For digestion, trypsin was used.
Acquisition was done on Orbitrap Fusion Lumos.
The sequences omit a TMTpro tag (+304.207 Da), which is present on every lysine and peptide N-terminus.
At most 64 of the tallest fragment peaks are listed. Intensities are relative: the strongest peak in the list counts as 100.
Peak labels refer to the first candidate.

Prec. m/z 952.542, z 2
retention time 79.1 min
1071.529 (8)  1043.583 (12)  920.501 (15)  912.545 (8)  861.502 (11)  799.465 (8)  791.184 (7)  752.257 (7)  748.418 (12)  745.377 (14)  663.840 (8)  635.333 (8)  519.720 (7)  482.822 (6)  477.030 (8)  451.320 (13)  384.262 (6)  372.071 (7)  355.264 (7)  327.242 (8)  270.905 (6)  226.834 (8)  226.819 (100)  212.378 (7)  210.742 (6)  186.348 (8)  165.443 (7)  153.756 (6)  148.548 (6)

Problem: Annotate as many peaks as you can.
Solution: 451.320 y1; 799.465 y4; 912.545 y5; 1043.583 y6; 635.333 b3; 748.418 b4; 861.502 b5

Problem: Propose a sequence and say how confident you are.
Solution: NSELLMLGQYK
Match confidence: 0.99

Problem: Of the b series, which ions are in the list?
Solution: b3, b4 and b5.

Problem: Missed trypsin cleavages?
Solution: The peptide contains none.

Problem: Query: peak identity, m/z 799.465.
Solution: The peak at m/z 799.465 is the ion y4, which here means the last 4 residues (GQYK), charge 1+.